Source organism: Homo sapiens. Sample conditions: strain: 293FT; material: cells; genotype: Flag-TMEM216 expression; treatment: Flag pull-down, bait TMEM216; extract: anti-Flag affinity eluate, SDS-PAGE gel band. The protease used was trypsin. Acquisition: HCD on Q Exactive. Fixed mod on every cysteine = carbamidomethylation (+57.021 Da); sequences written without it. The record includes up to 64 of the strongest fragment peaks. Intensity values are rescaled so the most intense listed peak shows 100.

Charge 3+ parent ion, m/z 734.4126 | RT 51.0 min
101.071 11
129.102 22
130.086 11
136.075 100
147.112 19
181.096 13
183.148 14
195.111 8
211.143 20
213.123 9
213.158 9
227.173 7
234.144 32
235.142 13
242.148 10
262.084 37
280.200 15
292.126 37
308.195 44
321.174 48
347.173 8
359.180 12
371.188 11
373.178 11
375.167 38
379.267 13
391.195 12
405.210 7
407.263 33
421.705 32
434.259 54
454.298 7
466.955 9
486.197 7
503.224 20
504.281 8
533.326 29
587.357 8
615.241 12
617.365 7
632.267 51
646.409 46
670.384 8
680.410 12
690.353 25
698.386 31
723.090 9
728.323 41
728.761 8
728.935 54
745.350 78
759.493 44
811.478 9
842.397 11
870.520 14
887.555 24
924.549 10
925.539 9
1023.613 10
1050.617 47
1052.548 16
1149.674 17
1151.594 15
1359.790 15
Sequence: M[+15.9949]NLQEIPPLVYQLLVLSSK
Estimated confidence: 0.99
Chemical formula: C101H169N23O29S; Precursor error: -0.8 ppm; Explained intensity: 83%; Backbone bonds with an ion: 16 of 18; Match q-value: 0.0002; Source protein: Fanconi anemia group I protein (FANCI, Q9NVI1); Taxon: Homo sapiens; Observed mass: 2200.216 Da; Order taken from the database: M1-N2, P8-L9
Assigned peaks: 101.071 imm. Q, 129.102 y1-H2O, 130.086 y1-NH3, 136.075 imm. Y, 147.112 y1, 183.148 int IP-CO, 195.111 int PP, 211.143 int IP, 213.158 int LV, 227.173 int LL, 234.144 y2, 242.148 int LQ, 262.084 b2, 292.126 int YQ, 308.195 int IPP, 321.174 y3, 347.173 a3, 371.188 int LQE, 375.167 b3, 391.195 int VYQ, 405.210 int YQL, 407.263 int PPLV, 434.259 y4, 454.298 int QLLV, 486.197 b4-NH3, 503.224 b4, 504.281 int LVYQ, 533.326 y5, 615.241 b5-NH3, 632.267 b5, 646.409 y6, 680.410 y12++, 698.386 int PPLVYQ, 728.323 b6-NH3, 728.935 y13++, 745.350 b6, 759.493 y7, 842.397 b7, 870.520 y8-NH3, 887.555 y8, 1050.617 y9, 1052.548 b9, 1149.674 y10, 1151.594 b10